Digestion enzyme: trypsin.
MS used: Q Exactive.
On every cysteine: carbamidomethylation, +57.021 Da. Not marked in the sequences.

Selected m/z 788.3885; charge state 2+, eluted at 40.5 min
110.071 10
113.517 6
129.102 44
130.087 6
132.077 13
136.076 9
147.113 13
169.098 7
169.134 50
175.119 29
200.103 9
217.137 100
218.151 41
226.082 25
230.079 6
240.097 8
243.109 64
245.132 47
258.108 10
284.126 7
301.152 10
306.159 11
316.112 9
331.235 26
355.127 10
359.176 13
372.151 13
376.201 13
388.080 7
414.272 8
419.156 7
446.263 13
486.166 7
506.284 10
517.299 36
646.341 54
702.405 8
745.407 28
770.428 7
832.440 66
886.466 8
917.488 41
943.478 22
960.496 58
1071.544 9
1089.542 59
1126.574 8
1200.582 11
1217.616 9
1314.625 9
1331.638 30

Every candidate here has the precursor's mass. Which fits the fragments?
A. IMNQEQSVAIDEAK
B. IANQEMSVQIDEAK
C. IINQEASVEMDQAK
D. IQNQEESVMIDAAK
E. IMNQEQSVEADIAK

E
Matching b and y ions: 11 for A, 2 for B, 2 for C, 3 for D and 14 for E.

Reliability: secure
Peak assignments:
y1-18 129.102
y1-17 130.087
y1 147.113
a2 217.137
y2 218.151
int(QE-18) 240.097
int(NQ) 243.109
b2 245.132
int(QE) 258.108
int(EAD) 316.112
y3 331.235
b3 359.176
int(NQE) 372.151
y4 446.263
y5 517.299
y6 646.341
y7 745.407
y8 832.440
y9-17 943.478
y9 960.496
y10-18 1071.544
y10 1089.542
y11-17 1200.582
y11 1217.616
y12-17 1314.625
y12 1331.638